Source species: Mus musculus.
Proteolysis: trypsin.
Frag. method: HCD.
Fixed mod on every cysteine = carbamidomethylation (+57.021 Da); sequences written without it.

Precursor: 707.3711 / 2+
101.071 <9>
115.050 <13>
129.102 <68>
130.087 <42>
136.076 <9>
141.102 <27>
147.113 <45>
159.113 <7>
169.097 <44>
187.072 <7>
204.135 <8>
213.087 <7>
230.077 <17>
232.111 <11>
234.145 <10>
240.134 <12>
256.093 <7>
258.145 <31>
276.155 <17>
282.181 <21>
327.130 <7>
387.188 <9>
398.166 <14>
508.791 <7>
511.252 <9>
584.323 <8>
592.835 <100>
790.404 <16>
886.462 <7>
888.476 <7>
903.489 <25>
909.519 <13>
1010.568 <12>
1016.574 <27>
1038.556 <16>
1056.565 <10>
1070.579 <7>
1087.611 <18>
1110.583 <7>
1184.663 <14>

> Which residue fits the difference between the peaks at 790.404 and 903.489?
Spacing 113.085 -> leucine or isoleucine (L/I), residue mass 113.084.

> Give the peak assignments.
  592.84 y10^2
  129.10 y1-18
  147.11 y1
  169.10 internal PA
  130.09 y1-17
  258.15 y2-18
  1016.57 y8
  141.10 internal PA-28
  903.49 y7
  282.18 internal PAL
  1087.61 y9
  230.08 b3
  276.16 y2
  790.40 y6
  1184.66 y10
  398.17 b5
  115.05 b2
  101.07 Imm-Q
  511.25 b6
  387.19 y3-17
  584.32 y10-17^2
  1070.58 y9-17
  508.79 y8^2
  886.46 y7-17
  327.13 b4
  213.09 internal DP

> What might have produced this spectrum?
1) GGDPALIRETQEK (confident, 99%)

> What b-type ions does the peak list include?
b2, b3, b4, b5 and b6.

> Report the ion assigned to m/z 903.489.
m/z 903.489 represents y7, namely the last 7 residues (IRETQEK), charge 1+.

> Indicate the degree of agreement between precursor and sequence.
The calculated m/z comes out at 707.3703, for an error of +1.2 ppm.